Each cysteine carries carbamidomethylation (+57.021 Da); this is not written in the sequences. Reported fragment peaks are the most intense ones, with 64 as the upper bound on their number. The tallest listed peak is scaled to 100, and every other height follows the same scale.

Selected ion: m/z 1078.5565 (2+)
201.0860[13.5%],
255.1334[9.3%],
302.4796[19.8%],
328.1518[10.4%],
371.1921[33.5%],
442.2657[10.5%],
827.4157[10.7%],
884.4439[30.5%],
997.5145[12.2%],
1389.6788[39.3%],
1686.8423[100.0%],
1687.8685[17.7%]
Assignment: AELGVPTVFNMLGPLCNPAR (highly likely, 90%)
Mods: only the fixed ones; Elemental formula: C95H154N26O27S2; Monoisotopic mass: 2155.0918 Da; Error: +3.1 ppm; Share of listed intensity explained: 78%
Identified fragments: 827.42: y7; 884.44: y8; 997.51: y9; 1389.68: y12; 1686.84: y15; 201.09: b2; 371.19: b4

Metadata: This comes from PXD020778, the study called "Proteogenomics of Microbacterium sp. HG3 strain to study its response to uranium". Organism of origin: Microbacterium sp. Sample conditions: strain: HG3. Proteolysis: trypsin. Spectra were acquired on Q Exactive HF.